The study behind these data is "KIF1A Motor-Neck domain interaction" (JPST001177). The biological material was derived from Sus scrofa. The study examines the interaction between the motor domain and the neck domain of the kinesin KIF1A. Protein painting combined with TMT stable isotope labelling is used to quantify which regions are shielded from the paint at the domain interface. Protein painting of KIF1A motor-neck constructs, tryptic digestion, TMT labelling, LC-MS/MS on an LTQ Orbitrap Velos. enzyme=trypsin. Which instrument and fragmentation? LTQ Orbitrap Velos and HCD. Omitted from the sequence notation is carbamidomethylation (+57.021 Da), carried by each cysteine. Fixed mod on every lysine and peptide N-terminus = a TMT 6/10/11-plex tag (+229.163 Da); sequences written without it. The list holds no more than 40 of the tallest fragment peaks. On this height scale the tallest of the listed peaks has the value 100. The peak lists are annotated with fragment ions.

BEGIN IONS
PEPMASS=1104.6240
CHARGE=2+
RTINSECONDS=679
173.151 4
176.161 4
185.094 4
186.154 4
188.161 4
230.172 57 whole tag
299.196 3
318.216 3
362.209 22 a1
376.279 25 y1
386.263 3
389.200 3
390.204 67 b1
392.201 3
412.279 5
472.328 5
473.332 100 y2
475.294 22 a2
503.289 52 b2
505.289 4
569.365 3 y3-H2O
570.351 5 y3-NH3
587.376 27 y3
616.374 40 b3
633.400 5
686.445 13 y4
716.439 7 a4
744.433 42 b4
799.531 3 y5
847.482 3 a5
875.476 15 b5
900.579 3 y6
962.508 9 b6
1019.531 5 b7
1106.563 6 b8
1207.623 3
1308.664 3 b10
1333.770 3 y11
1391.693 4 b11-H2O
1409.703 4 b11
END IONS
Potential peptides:
1) CIIQMSGSTTTIVNPK: 99%
Intensity explained: 90%; Backbone bonds with an ion: 14 of 15; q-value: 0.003